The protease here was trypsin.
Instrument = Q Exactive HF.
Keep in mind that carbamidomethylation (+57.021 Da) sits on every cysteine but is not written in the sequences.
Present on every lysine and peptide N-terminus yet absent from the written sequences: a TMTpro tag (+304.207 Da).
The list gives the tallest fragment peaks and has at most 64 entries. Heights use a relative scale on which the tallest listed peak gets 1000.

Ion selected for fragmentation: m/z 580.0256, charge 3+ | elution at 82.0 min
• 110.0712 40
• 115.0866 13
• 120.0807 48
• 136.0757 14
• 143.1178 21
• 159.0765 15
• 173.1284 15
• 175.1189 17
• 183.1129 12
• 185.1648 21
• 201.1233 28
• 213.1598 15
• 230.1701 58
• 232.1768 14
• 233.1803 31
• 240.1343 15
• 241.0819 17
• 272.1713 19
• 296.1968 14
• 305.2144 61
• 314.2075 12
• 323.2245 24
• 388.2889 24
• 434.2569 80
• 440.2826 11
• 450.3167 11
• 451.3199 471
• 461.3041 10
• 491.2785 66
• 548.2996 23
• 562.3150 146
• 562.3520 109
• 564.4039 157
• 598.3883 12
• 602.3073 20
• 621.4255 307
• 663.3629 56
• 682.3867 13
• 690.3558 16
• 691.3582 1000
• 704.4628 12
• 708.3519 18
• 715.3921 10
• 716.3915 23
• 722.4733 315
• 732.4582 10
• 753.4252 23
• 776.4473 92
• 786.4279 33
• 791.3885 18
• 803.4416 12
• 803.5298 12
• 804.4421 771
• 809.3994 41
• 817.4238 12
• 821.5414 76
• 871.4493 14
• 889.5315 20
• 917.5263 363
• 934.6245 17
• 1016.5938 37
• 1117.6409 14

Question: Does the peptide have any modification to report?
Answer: No, none to report.

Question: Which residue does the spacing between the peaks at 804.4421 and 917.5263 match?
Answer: Difference 113.0842, in line with leucine or isoleucine (L/I) (residue mass 113.0841).

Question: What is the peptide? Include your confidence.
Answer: EQEILVTGIK 0.99

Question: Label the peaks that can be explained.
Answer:
159.0765,int TG
173.1284,int VT-CO
183.1129,int VT-H2O
185.1648,int LV-CO
201.1233,int VT
213.1598,int LV
296.1968,int LVT-H2O
305.2144,intact tag
314.2075,int LVT
434.2569,b1
451.3199,y1
562.3150,b2
564.4039,y2
621.4255,y3
663.3629,a3
691.3582,b3
704.4628,y4-H2O
722.4733,y4
776.4473,a4
786.4279,b4-H2O
803.5298,y5-H2O
804.4421,b4
821.5414,y5
889.5315,a5
917.5263,b5
934.6245,y6
1016.5938,b6
1117.6409,b7

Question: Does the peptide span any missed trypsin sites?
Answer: No missed cleavages.

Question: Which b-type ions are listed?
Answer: b1, b2, b3, b4, b5, b6 and b7.